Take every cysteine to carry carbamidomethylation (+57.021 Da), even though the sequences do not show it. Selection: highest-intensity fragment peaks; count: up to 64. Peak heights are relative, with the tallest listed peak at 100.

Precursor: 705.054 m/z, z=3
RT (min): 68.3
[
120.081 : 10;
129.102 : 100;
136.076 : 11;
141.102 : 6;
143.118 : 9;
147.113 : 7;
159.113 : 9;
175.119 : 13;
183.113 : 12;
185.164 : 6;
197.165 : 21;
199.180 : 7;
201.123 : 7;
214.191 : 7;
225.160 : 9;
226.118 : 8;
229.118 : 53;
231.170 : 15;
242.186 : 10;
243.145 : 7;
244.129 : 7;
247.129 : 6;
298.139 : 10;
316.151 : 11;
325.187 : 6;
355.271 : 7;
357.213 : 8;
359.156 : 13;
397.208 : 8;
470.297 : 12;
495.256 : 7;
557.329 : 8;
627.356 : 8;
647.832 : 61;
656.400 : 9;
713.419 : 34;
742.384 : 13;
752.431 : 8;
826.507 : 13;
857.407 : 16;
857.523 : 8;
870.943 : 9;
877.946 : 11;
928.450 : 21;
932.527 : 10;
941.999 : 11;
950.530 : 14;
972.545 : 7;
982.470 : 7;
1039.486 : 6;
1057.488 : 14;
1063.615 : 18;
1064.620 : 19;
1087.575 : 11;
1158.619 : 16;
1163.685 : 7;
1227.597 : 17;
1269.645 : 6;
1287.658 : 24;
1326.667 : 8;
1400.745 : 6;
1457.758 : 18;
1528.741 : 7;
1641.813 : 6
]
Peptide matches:
#1 KILDSVGIEADDDRLNKVI - 99%
Molecular formula: C91H157N25O32
Intensity explained: 35%
Backbone bonds with an ion: 13 of 18
Protein: Large ribosomal subunit protein P2 (RPLP2, P05387)
Position in protein: 25-43
Measured neutral mass: 2112.140 Da
Peaks accounted for:
ion	m/z
a2	214.19
b2-NH3	225.16
internal-SVG-H2O	226.12
y2	231.17
b2	242.19
internal-SVG	244.13
internal-LDS-H2O	298.14
internal-LDS	316.15
b3	355.27
b7²⁺	357.21
internal-DSVG	359.16
b4	470.30
b5	557.33
b6	656.40
b7	713.42
b8	826.51
y7	857.52
y16-H2O²⁺	870.94
b16²⁺	877.95
b17²⁺	942.00
y8	972.55
y9	1087.58
y10	1158.62
y11-H2O	1269.65
y11	1287.66
y12	1400.75
y13	1457.76

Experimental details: Organism: Homo sapiens. Sample details: clinical group: histologically normal; time: fetal; material: liver; extract: basic reversed-phase peptide fractionation; method: basic reversed-phase fractionation, LTQ Orbitrap Elite; fraction: 09. Ions fragmented via HCD.